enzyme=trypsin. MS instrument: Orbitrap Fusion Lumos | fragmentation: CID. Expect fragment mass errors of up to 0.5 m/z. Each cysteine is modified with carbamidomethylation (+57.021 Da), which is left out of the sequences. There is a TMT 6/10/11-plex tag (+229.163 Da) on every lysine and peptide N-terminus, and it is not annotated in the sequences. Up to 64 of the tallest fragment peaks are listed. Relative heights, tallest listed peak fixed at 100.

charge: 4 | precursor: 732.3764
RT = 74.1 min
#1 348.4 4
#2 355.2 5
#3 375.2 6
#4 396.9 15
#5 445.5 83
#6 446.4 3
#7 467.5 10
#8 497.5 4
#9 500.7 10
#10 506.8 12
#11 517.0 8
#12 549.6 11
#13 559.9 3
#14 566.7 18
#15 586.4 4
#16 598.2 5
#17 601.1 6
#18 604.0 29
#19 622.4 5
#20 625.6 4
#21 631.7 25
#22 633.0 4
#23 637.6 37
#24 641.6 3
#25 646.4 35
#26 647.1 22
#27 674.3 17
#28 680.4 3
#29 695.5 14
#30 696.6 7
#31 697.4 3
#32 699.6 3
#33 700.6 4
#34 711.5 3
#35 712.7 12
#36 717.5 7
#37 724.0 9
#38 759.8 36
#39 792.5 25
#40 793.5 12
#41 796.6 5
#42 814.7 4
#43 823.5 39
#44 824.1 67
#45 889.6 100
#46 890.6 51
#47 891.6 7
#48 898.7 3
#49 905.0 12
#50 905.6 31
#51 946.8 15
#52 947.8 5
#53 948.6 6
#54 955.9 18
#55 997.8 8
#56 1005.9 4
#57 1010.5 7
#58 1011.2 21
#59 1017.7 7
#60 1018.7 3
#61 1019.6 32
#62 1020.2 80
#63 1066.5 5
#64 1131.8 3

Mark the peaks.
y6++ 348.4, y7++ 396.9, y8++ 445.5, b6++ 467.5, b7++ 517.0, y10++ 559.9, b8++ 566.7, b3 586.4, y11++ 641.6, b9++ 646.4, y6 695.5, y6 13C 696.6, b11++ 759.8, y7 792.5, y7 13C 793.5, b5 796.6, b12++ 823.5, y8 889.6, y8 13C 890.6, y15++ 898.7, b13++ 905.0, b14-H2O++ 946.8, b14++ 955.9, y17++ 997.8, y9 1017.7, y9 13C 1018.7, b15++ 1019.6, b8 1131.8

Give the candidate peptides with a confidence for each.
1. EVQPLHVVCPEQYTQPPPAQSHR	99%

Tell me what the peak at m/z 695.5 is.
Identity of m/z 695.5: y6 - the last 6 residues (PAQSHR), charge 1+.

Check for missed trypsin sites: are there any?
Zero missed sites.

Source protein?
Integrator complex subunit 9 (INTS9, Q9NV88), residues 463 to 485.